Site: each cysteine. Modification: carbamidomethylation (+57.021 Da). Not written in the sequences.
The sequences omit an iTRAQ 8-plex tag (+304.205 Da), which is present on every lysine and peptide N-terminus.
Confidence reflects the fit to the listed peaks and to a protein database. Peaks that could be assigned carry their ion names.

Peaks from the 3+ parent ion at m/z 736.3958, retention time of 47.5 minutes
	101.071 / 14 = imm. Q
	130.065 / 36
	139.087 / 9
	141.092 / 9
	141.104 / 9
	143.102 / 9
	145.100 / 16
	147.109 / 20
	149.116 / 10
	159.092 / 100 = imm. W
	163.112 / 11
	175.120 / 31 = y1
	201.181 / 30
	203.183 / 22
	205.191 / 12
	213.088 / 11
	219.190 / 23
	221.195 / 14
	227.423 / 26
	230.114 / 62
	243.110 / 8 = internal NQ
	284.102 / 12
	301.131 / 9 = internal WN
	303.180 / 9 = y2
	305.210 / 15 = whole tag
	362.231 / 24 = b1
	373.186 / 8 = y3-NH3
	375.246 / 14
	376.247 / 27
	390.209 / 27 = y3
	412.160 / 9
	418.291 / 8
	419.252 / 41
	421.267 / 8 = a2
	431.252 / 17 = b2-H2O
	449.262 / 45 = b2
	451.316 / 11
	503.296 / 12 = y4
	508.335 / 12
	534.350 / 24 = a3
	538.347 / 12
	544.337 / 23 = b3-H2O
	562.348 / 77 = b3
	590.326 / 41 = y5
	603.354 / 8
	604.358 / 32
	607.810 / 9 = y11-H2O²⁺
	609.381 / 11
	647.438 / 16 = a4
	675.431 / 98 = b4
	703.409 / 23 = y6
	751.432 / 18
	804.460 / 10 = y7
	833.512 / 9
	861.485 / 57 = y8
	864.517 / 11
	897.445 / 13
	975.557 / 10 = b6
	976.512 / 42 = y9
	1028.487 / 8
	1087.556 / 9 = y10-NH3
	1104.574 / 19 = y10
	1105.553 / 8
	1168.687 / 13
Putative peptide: GSLLWNQQDGTLSLSQR
Match probability: 99%
Modified residues: only the fixed ones | Formula: C88[13C]7H155N28[15N]O31 | Calculated monoisotopic mass: 2206.1649 Da | Explained intensity: 56% | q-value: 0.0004 | Stretches of unproven order: W5-N6

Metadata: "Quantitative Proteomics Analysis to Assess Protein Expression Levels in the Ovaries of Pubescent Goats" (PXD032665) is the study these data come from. The sample was prepared from Capra hircus. Sample details: strain: Anhui white goat; material: ovary; itraq mix: prepubertal and pubertal ovaries. Protein cleavage by trypsin. The instrument was Q Exactive HF.